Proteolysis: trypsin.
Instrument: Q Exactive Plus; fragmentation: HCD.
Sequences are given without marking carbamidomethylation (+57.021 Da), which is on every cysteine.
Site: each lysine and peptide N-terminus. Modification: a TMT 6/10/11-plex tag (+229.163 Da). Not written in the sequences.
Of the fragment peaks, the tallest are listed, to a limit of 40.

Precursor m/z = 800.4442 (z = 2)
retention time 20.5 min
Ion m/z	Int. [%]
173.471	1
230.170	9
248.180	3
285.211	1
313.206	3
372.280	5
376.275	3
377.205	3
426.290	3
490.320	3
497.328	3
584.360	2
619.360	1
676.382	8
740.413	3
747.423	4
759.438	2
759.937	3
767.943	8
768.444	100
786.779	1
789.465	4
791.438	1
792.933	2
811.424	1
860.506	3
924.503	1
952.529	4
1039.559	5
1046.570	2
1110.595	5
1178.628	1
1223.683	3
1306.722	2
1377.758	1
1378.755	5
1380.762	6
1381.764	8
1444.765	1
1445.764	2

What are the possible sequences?
M(+15.99)IASYIGENK
Confidence in the match: 0.99

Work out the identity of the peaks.
whole tag (230.17), y1 (376.28), b1 (377.21), b2-CH4SO (426.29), y2 (490.32), b3-CH4SO (497.33), b4-CH4SO (584.36), y3 (619.36), y4 (676.38), b5-CH4SO (747.42), precursor-CH4SO^2+ (768.44), y5 (789.47), precursor-H2O^2+ (791.44), b5 (811.42), b6-CH4SO (860.51), b6 (924.50), y6 (952.53), y7 (1039.56), b8-CH4SO (1046.57), y8 (1110.60), y9 (1223.68)

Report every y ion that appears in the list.
y1, y2, y3, y4, y5, y6, y7, y8 and y9.

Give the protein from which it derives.
Succinyl-CoA:3-ketoacid-coenzyme A transferase (CTHT_0017510, G0S2K1, Chaetomium thermophilum), residues 111 to 120.

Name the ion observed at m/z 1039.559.
m/z 1039.559 is identified as y7, representing the last 7 residues (SYIGENK), charge 1+.

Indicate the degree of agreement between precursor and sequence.
The m/z calculates to 800.4445, so the error is -0.3 ppm.